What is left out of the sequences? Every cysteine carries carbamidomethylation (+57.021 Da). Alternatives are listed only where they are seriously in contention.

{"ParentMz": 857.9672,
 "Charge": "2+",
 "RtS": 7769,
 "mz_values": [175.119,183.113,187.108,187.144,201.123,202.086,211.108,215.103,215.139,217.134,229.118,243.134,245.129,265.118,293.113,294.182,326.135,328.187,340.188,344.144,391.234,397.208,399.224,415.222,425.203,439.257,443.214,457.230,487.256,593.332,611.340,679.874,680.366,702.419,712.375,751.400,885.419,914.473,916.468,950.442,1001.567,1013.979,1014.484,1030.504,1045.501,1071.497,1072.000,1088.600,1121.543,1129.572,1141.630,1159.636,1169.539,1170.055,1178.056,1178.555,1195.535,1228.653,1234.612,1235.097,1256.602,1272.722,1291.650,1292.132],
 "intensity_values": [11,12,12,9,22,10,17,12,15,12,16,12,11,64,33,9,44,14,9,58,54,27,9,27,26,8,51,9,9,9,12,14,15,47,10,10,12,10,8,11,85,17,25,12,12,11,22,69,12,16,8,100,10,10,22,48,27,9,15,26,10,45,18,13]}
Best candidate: EVDVIASPTTPTLPFK (0.99)
PTMs: none
Intensity explained: 57%
Cleavages seen: 9 of 15
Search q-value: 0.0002
Taxon: Aquifex aeolicus
Precursor neutral mass: 1713.920 Da
Cleavage: one end was not made by the enzyme
Residues whose order the peaks leave open: E1-V2, P8-T10, P11-L13, F15-K16
Fragment matches: int VD-CO = 187.11 | int TL-CO = 187.14 | a2 = 201.12 | b2-H2O = 211.11 | int VD = 215.10 | int TL = 215.14 | int PF-CO = 217.13 | b2 = 229.12 | int PF = 245.13 | y2 = 294.18 | b3-H2O = 326.14 | int DVI = 328.19 | b3 = 344.14 | y3 = 391.23 | int PTTP = 397.21 | int DVIA = 399.22 | a4 = 415.22 | b4-H2O = 425.20 | b4 = 443.21 | int PTTPTL = 611.34 | y6 = 702.42 | y9 = 1001.57 | y10 = 1088.60 | y11-H2O = 1141.63 | y11 = 1159.64 | y12 = 1272.72

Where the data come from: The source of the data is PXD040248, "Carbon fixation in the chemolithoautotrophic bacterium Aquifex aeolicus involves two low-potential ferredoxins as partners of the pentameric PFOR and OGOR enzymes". Organism: Aquifex aeolicus. Sample conditions: strain: VF5; material: cells; medium: SME mineral medium with thiosulfate under H2/CO2; time: late exponential phase; extract: total protein extract (5% SDS), S-Trap digestion. The protein sample was treated with trypsin for digestion. These are HCD spectra acquired on Q Exactive.